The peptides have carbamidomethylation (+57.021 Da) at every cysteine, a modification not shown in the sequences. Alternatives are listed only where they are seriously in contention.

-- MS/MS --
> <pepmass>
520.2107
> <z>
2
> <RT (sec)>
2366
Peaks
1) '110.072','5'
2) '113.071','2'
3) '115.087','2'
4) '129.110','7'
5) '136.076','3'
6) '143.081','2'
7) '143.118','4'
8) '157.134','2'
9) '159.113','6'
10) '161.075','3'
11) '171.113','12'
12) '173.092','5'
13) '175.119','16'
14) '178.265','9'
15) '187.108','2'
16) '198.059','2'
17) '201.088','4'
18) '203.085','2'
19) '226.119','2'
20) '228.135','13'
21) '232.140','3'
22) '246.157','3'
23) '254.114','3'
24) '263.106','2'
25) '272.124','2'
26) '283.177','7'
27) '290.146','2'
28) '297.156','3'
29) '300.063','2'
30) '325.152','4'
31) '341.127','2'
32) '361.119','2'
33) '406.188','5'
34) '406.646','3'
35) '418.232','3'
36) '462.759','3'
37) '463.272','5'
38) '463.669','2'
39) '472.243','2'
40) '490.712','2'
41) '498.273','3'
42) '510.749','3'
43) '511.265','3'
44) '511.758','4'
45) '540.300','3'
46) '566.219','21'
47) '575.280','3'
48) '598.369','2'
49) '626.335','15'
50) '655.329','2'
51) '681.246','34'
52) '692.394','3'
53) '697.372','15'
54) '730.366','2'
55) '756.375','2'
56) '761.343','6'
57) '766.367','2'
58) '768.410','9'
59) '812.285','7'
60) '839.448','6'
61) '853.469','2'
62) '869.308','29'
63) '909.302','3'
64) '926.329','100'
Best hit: IGGMDCCAR
Certainty: 99%
Next best: none
Modifications: only the fixed ones
Elemental formula: C38H66N14O14S3
Calculated mass: 1038.4045 Da
Species: Rhizobium etli
Measured neutral mass: 1038.407 Da
Peptide ends: one end was not made by the enzyme
Peak identities:
143.118: a(2)
171.113: b(2)
175.119: y(1)
228.135: b(3)
246.157: y(2)
341.127: y(5)++
361.119: internal GGMD
406.188: y(3)
406.646: y(6)++
463.669: y(8)++
566.219: y(4)
681.246: y(5)
812.285: y(6)
869.308: y(7)
909.302: y(8)-NH3
926.329: y(8)

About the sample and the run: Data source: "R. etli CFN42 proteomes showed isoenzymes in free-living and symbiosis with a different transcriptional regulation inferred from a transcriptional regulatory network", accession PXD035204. organism=Rhizobium etli CFN 42. Recorded for this sample: strain: CFN42; material: free-living cells; setting: free-living culture; time: 6 h growth; medium: minimal medium with ammonium chloride and succinate. Protease: trypsin. Acquired on LTQ with HCD.